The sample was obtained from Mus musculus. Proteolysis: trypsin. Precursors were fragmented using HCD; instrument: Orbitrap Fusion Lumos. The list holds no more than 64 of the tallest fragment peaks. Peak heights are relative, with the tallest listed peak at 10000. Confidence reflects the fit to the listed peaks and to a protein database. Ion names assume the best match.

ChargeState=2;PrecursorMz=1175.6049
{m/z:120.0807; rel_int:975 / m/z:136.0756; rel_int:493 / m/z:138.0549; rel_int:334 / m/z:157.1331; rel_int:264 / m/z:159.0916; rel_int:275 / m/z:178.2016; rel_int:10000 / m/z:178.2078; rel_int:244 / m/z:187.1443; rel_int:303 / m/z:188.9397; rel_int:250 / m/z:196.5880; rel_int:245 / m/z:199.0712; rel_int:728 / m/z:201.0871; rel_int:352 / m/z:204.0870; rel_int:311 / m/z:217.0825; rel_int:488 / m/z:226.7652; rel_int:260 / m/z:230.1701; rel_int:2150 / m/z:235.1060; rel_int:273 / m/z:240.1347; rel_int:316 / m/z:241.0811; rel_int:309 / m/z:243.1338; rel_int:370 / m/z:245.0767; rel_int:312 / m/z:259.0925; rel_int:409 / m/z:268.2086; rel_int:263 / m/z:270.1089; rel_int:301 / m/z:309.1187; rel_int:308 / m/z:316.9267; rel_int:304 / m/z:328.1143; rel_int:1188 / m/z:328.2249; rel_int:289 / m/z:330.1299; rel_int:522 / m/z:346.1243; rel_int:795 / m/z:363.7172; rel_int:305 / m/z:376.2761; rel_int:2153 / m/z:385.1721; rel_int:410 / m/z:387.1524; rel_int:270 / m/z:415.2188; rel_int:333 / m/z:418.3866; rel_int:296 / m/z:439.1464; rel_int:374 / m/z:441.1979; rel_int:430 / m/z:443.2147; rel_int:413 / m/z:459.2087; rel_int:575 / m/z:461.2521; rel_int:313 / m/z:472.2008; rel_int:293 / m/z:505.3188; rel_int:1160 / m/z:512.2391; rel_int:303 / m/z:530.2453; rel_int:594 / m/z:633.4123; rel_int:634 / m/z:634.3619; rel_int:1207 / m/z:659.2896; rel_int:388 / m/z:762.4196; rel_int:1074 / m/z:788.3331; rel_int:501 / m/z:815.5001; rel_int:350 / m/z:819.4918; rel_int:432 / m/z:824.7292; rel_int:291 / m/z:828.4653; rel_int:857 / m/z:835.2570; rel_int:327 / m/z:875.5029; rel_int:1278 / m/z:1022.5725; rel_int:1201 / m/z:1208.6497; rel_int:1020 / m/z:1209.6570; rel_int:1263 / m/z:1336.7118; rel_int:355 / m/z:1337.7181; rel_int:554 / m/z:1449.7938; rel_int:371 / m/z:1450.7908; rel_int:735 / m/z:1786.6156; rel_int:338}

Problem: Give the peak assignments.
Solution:
- y1, 376.2761
- intact tag, 230.1701
- y5, 875.5029
- y7 isotope, 1209.6570
- y3, 634.3619
- y6, 1022.5725
- b3-H2O, 328.1143
- y2, 505.3188
- y4, 762.4196
- y7, 1208.6497
- imm. F, 120.0807
- b3, 346.1243
- b2-H2O, 199.0712
- b5, 530.2453
- b4, 459.2087
- y8 isotope, 1337.7181
- internal-AEE, 330.1299
- b7, 788.3331
- b2, 217.0825
- b4-H2O, 441.1979
- internal-ELAE, 443.2147
- b6, 659.2896
- y9, 1449.7938
- y8, 1336.7118
- internal-TELA, 415.2188
- b5-H2O, 512.2391
- imm. W, 159.0916
- internal-QEE, 387.1524

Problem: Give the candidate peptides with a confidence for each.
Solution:
1. DTELAEELLQWFLQEEK[+229.1629] (confidence 0.99)

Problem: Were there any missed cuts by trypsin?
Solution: No.

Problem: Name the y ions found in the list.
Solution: y1, y2, y3, y4, y5, y6, y7, y8 and y9.

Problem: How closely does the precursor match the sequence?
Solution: The mass error is +0.4 ppm, as the calculated m/z is 1175.6044.